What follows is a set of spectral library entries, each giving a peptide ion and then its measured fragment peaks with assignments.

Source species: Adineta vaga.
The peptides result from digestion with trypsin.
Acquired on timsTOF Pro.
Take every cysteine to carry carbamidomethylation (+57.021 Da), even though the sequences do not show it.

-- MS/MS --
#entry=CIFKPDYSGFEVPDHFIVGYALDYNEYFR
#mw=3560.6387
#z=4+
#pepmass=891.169
246.126 (11) "a2"
292.129 (8) "internal-SGF"
322.188 (9) "y2"
370.209 (8)
381.701 (6)
409.210 (7)
471.229 (8)
485.254 (27) "y3"
497.222 (14) "b8-H2O++"
505.774 (8)
520.241 (7)
534.740 (12) "b9++"
535.254 (8)
548.319 (8)
549.281 (8) "b4"
552.242 (8)
560.759 (6)
588.291 (8)
594.288 (7)
594.785 (7)
595.777 (6) "y9++"
596.288 (7) "y4-H2O"
608.277 (6) "b10++"
610.289 (19)
614.293 (37) "y4"
616.304 (12)
624.278 (10)
639.282 (6)
642.345 (6)
647.633 (6)
654.854 (7)
656.833 (8)
664.295 (8) "b11-NH3++"
672.806 (18) "b11++"
673.295 (7)
677.818 (7)
709.364 (18) "internal-PDHFIV"
714.359 (6)
714.377 (10)
718.018 (9) "b18+++"
722.833 (8)
728.334 (62) "y5"
730.350 (6)
738.019 (10)
739.311 (6)
740.307 (7)
752.856 (7)
754.396 (9)
760.880 (10)
761.370 (9) "b6"
765.384 (7)
766.379 (8)
768.395 (6)
775.934 (7)
778.382 (8)
798.320 (6)
881.448 (7)
887.091 (6)
893.397 (26)
896.903 (9) "b15++"
897.404 (20) "b15++ 13C"
903.273 (6)
956.940 (7)
970.439 (8) "b16++"
970.457 (6)
970.944 (21)
971.434 (14)
971.963 (7)
989.406 (11) "y7-NH3"
1001.489 (6)
1006.424 (100) "y7"
1007.488 (6)
1010.988 (6)
1011.468 (6) "b8"
1026.974 (14) "b17++"
1027.482 (22) "b17++ 13C"
1051.148 (7)
1059.995 (9) "y17++"
1061.505 (6)
1068.484 (20) "b9"
1071.485 (6)
1076.511 (40) "b18++"
1096.517 (7) "b19-NH3++"
1105.028 (40) "b19++"
1105.524 (60) "b19++ 13C"
1112.482 (6)
1119.506 (28) "y8"
1141.536 (7)
1173.053 (8)
1173.582 (7)
1177.568 (6) "b20-H2O++"
1186.558 (20) "b20++"
1187.057 (35) "b20++ 13C"
1190.555 (20) "y9"
1213.558 (9) "b21-NH3++"
1222.081 (45) "b21++"
1229.605 (6)
1283.665 (23)
1330.042 (8)
1336.633 (21)
Assignment confidence: confident, 99%

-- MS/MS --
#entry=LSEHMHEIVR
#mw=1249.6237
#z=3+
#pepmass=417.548
241.112 (7) "internal-HM-CO"
267.109 (14) "internal-EH"
269.107 (7) "internal-HM"
272.102 (7)
274.189 (8) "y2"
290.124 (10)
294.181 (5)
295.105 (9)
304.120 (4)
336.129 (7) "internal-SEH-H2O"
338.190 (4)
350.125 (4)
352.204 (6)
354.128 (3)
354.143 (49) "internal-SEH"
354.671 (4)
356.154 (7)
362.188 (3)
364.109 (3)
378.215 (4)
380.144 (9)
380.193 (6) "internal-HEI"
380.202 (6)
387.286 (8)
388.272 (6)
389.162 (4)
396.182 (4)
398.153 (9)
400.153 (5)
400.223 (4)
405.191 (4)
405.258 (3)
408.206 (5)
410.183 (4)
410.199 (4)
415.177 (4)
419.193 (7)
434.223 (3)
452.230 (3) "y7-H2O++"
453.240 (5)
457.190 (7)
461.235 (14) "y7++"
461.258 (4)
463.326 (3)
464.204 (3)
467.229 (4) "b4"
479.264 (6) "internal-HEIV"
489.209 (10)
497.280 (3)
498.303 (4) "y4-H2O"
507.217 (4)
511.236 (6) "internal-MHEI"
514.248 (4)
515.252 (5)
516.314 (48) "y4"
516.757 (16) "y8-H2O++"
517.197 (3)
520.762 (4)
521.219 (4)
522.303 (4)
526.216 (3)
526.764 (8)
535.206 (4) "internal-EHMH"
542.230 (6)
542.246 (5)
542.263 (8)
546.789 (3)
560.772 (5) "y9-NH3++"
563.261 (3)
569.282 (39) "y9++"
571.266 (4)
572.283 (3)
574.267 (4)
575.275 (4)
591.245 (3)
591.373 (3)
593.242 (4)
595.250 (5)
618.337 (4)
622.246 (4)
635.370 (3) "y5-H2O"
636.346 (11) "y5-NH3"
644.277 (4)
653.373 (100) "y5"
655.387 (12)
661.315 (4)
663.363 (8)
712.294 (3)
733.273 (5)
749.376 (3)
751.283 (6)
766.406 (4) "y6-H2O"
777.163 (4)
784.415 (89) "y6"
787.408 (4)
839.420 (4)
921.468 (11) "y7"
921.491 (5)
922.476 (15)
923.493 (4)
Assignment confidence: confident, 99%